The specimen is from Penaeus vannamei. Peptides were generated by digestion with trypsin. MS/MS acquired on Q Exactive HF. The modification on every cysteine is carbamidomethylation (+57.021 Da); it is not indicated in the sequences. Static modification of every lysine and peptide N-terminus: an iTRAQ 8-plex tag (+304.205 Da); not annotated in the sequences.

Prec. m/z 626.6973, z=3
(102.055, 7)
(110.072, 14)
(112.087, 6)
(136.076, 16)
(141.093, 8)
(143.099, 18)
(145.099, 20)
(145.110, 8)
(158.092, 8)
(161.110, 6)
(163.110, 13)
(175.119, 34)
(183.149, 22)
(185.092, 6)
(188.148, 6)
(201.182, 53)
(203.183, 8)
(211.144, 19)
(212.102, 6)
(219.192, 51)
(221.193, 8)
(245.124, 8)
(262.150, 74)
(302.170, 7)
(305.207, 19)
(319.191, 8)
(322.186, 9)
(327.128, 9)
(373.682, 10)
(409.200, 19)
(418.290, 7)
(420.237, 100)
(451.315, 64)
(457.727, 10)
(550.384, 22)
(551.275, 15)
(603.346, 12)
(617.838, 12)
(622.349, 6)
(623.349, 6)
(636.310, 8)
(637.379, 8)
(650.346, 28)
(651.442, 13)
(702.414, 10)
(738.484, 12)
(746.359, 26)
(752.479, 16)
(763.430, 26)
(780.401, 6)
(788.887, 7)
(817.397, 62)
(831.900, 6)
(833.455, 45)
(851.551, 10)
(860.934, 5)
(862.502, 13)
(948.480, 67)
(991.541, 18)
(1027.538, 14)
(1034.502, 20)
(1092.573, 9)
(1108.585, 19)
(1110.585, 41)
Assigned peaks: 451.315 -> y1, 550.384 -> y2, 651.442 -> y3, 752.479 -> y4, 851.551 -> y5, 420.237 -> b1, 746.359 -> b4, 817.397 -> b5, 1027.538 -> b7, 1108.585 -> b8-H2O, 603.346 -> a3, 302.170 -> VTT internal, 327.128 -> PND internal
Proposed peptides: {"DPNDAPIVTTVK": "confident"}
Modifications: only the fixed ones; Bond coverage: 8 of 11; Stretches of unproven order: P2-D4, P6-I7
Likely co-fragmented peptide: DMVIVESR/2 at m/z 626.85, with 175.119 -> y1, 262.150 -> y2, 551.275 -> b2, 650.346 -> b3, 702.414 -> y6, 763.430 -> b4, 833.455 -> y7, 862.502 -> b5, 991.541 -> b6